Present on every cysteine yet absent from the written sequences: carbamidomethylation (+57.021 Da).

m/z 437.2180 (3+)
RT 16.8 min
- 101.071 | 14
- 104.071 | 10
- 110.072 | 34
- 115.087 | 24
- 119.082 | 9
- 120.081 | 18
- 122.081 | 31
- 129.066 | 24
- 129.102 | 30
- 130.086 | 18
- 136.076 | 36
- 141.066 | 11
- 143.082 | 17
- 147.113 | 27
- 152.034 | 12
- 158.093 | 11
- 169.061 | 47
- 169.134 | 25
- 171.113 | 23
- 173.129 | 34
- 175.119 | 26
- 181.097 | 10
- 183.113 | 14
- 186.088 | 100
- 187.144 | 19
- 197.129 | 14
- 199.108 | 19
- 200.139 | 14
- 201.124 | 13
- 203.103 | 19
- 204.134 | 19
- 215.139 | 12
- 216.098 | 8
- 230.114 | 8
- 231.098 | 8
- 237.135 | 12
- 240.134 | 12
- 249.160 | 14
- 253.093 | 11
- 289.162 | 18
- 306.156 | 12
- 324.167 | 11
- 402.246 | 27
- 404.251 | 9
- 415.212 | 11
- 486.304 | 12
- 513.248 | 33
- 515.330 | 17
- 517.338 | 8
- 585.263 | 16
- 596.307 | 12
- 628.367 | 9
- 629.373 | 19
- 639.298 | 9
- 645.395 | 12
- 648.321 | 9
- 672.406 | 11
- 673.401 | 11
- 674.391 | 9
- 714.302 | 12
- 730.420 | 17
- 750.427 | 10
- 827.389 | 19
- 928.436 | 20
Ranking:
#1 GQVPTLEHDEGK	99%
Mods: none; Mass error: +0.9 ppm; Backbone bonds with an ion: 8 of 11; Stretches of unproven order: G1-Q2, H8-E10
Assigned peaks:
101.071	imm Q
110.072	imm H
129.102	y1-H2O
130.086	y1-NH3
147.113	y1
158.093	a2
169.061	b2-NH3
186.088	b2
204.134	y2
513.248	y9++
585.263	y5
714.302	y6
827.389	y7
928.436	y8

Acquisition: Protease for the digest: trypsin. Fragmentation technique: HCD.